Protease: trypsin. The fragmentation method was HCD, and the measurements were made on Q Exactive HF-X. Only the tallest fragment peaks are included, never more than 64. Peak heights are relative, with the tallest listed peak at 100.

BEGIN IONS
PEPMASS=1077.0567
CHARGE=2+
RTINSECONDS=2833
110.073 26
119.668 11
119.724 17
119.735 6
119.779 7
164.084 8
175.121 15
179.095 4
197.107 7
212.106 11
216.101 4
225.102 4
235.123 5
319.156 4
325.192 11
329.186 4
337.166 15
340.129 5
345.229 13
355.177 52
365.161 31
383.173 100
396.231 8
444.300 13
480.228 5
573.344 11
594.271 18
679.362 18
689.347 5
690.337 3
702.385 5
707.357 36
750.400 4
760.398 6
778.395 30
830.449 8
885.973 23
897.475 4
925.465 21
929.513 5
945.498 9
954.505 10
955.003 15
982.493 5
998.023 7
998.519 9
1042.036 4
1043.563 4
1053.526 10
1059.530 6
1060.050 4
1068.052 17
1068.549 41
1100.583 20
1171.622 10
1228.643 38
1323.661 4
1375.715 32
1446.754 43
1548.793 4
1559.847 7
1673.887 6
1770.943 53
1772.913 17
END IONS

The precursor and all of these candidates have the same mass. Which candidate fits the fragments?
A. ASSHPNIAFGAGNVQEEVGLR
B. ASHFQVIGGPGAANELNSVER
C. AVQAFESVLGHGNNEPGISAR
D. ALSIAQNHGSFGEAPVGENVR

Answer: A (ASSHPNIAFGAGNVQEEVGLR). Matched b and y ions: 28 for A, 4 for B, 2 for C and 1 for D.

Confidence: 99%
Identified fragments: {"110.073": "H immonium", "175.121": "y1", "197.107": "int SH-CO", "212.106": "int PN", "225.102": "int SH", "235.123": "int HP", "325.192": "int PNI", "345.229": "y3", "355.177": "a4", "365.161": "b4-H2O", "383.173": "b4", "396.231": "int PNIA", "444.300": "y4", "480.228": "b5", "573.344": "y5", "594.271": "b6", "679.362": "y13-H2O++", "689.347": "b7-H2O", "690.337": "b7-NH3", "702.385": "y6", "707.357": "b7", "750.400": "a8", "778.395": "b8", "830.449": "y7", "885.973": "y17++", "897.475": "a9", "925.465": "b9", "929.513": "y8", "945.498": "y18-H2O++", "954.505": "y18++", "955.003": "y18++ isotope", "982.493": "b10", "998.023": "y19++", "998.519": "y19++ isotope", "1043.563": "y9", "1053.526": "b11", "1068.052": "p-H2O++", "1068.549": "p-NH3++", "1100.583": "y10", "1171.622": "y11", "1228.643": "y12", "1323.661": "b14", "1375.715": "y13", "1446.754": "y14", "1559.847": "y15", "1673.887": "y16", "1770.943": "y17"}